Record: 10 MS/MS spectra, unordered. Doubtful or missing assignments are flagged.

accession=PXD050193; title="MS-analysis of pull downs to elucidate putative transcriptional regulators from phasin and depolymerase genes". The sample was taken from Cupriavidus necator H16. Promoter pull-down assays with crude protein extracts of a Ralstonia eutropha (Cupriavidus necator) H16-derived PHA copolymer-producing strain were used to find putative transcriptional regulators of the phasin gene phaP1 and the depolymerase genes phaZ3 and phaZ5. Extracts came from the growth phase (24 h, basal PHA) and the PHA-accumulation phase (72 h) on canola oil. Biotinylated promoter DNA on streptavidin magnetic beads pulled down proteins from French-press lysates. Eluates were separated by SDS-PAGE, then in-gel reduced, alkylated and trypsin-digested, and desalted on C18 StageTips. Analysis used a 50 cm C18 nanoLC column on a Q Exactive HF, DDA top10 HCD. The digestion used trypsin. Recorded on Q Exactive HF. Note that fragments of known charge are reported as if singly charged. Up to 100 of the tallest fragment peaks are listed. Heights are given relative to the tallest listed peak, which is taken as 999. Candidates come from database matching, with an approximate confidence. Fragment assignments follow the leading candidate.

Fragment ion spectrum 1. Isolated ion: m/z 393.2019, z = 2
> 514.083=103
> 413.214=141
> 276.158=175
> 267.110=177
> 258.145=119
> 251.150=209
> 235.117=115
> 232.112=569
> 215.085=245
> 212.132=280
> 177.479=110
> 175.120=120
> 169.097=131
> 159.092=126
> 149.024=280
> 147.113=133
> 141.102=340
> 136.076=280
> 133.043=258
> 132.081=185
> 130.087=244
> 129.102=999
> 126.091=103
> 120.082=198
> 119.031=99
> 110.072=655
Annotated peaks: none made
Candidate: unassigned
Precursor neutral mass: 784.389 Da

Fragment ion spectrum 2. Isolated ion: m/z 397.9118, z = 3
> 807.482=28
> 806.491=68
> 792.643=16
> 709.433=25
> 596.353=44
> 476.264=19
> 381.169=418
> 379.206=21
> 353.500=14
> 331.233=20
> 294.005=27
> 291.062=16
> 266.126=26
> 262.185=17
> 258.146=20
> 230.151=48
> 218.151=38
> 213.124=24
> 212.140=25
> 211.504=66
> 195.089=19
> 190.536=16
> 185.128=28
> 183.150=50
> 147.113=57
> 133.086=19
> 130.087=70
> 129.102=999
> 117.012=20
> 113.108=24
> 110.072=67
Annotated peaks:
110.072	Imm-H
129.102	y1-H2O
130.087	y1-NH3
147.113	y1
185.128	b2
218.151	y2
331.233	y3
709.433	y7
Candidate: LANALHALGLAK (strong)
Cleavages seen: 5 of 11
Precursor neutral mass: 1190.714 Da

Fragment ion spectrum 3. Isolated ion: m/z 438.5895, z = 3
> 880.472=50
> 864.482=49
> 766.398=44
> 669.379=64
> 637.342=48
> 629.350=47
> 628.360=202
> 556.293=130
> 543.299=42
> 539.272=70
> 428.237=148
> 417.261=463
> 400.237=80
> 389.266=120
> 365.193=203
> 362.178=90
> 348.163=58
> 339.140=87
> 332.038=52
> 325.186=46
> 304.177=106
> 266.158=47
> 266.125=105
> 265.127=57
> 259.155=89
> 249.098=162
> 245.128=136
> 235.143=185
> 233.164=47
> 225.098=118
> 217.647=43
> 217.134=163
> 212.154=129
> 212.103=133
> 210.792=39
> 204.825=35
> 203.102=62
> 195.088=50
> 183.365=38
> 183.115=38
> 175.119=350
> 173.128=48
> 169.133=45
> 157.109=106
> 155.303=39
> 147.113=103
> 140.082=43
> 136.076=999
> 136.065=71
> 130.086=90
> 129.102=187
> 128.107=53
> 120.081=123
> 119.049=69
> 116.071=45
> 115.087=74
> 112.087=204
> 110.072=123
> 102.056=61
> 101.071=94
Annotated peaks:
101.071	Imm-Q
112.087	Imm-R-NH3
120.081	Imm-F
157.109	y1-H2O
175.119	y1
304.177	b2
325.186	int. LPN
389.266	a3
400.237	b3-NH3
417.261	b3
428.237	y3-NH3
556.293	y4-NH3
628.360	b5
669.379	y5-NH3
880.472	y7-NH3
Candidate: RFLPNLQNRR (strong)
Cleavages seen: 4 of 9
Precursor neutral mass: 1312.747 Da

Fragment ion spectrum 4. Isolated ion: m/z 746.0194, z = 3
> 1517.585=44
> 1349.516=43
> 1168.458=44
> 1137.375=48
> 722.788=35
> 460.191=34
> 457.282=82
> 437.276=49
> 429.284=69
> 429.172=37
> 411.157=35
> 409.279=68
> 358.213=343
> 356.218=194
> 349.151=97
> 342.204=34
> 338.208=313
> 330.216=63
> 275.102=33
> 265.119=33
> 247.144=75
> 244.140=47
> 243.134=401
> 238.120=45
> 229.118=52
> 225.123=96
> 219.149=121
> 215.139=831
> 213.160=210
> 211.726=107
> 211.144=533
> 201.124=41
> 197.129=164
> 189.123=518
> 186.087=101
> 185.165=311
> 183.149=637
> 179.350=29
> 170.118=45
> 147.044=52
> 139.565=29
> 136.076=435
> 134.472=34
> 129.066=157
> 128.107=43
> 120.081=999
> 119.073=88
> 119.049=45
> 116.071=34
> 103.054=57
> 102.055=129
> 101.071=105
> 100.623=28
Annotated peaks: none made
Candidate: unknown
Precursor neutral mass: 2235.036 Da

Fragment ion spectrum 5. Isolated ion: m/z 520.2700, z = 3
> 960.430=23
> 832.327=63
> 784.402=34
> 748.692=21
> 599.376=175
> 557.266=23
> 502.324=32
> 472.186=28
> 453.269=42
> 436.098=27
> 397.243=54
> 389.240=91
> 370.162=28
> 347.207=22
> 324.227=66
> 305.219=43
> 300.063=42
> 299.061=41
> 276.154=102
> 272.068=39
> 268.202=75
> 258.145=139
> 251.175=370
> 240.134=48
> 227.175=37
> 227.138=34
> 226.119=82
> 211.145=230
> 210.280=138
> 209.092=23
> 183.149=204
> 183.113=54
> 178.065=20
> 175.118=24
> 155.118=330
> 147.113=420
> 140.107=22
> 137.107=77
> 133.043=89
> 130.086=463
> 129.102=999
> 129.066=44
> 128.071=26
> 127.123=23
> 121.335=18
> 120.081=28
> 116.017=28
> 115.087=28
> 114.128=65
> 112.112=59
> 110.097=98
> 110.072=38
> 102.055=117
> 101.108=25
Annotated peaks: none made
Candidate: no peptide assigned
Precursor neutral mass: 1557.788 Da

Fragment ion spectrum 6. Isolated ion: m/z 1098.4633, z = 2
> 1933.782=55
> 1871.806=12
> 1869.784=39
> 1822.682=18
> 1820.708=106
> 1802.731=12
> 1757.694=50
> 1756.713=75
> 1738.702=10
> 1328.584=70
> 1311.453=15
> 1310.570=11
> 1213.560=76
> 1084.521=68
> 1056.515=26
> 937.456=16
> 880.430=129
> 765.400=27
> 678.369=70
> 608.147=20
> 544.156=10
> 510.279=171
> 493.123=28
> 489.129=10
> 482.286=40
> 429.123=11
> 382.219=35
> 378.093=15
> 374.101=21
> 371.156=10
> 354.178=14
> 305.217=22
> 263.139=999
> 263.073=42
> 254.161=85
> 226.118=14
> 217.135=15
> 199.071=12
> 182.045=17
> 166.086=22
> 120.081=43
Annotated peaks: none made
Candidate: unidentified
Precursor neutral mass: 2194.912 Da

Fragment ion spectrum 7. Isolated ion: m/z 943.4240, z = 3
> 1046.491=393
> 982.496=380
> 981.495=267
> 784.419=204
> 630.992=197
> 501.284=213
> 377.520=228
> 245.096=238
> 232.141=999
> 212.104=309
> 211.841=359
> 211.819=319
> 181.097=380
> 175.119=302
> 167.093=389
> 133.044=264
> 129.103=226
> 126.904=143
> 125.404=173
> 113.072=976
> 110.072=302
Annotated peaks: none made
Candidate: unidentified
Precursor neutral mass: 2827.250 Da

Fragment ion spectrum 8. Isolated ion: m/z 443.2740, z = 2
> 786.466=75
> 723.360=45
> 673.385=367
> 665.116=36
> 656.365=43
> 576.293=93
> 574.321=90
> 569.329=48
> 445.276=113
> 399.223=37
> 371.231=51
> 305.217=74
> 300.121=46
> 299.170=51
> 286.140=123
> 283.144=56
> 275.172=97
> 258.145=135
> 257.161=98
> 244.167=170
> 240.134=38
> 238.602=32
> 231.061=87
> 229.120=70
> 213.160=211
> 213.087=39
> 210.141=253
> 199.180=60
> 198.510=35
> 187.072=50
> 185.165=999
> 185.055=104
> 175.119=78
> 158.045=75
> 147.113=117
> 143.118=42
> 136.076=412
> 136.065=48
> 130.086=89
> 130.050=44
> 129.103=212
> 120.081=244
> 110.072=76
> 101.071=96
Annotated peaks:
101.071	Imm-Q
129.103	y1-H2O
130.086	y1-NH3
147.113	y1
185.165	a2
187.072	int. EG
213.160	b2
229.120	int. VE
257.161	y2-H2O
258.145	y2-NH3
275.172	y2
286.140	int. VEG
299.170	int. GLQ
371.231	y3-NH3
399.223	int. IVEG
445.276	y4
574.321	y5
656.365	y6-NH3
673.385	y6
786.466	y7
Candidate: VIVEGLQK (strong)
Cleavages seen: 6 of 7
Precursor neutral mass: 884.533 Da

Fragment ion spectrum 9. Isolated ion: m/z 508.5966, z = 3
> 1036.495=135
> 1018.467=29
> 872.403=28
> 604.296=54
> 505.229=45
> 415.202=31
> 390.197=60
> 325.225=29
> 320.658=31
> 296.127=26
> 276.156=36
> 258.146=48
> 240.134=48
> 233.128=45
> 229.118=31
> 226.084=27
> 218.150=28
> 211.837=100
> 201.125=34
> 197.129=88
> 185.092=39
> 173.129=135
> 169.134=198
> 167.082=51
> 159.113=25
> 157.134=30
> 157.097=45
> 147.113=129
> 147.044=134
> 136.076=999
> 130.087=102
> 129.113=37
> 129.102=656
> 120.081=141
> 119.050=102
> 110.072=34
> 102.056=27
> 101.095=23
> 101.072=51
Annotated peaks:
102.056	Imm-E
120.081	Imm-F
129.102	y1-H2O
130.087	y1-NH3
136.076	Imm-Y
147.113	y1
157.097	int. PS-CO
167.082	int. PS-H2O
169.134	int. PV-CO
173.129	int. TV-CO
185.092	int. PS
197.129	int. PV
201.125	int. TV
233.128	a2
258.146	y2-H2O
276.156	y2
325.225	int. PVK
390.197	y3
505.229	y4
604.296	y5
1036.495	y9
Candidate: YPVKPSFTVDNEK (very strong)
Cleavages seen: 6 of 12
Precursor neutral mass: 1522.768 Da

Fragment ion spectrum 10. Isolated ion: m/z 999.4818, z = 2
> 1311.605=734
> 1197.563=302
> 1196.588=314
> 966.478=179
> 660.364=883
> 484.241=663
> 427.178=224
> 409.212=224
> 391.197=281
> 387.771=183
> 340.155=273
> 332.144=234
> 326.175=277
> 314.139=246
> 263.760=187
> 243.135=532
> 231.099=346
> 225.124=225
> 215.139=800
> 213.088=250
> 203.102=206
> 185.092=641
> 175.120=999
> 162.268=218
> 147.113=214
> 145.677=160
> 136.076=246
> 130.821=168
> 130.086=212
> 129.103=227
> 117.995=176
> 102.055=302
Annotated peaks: none made
Candidate: unknown
Precursor neutral mass: 1996.949 Da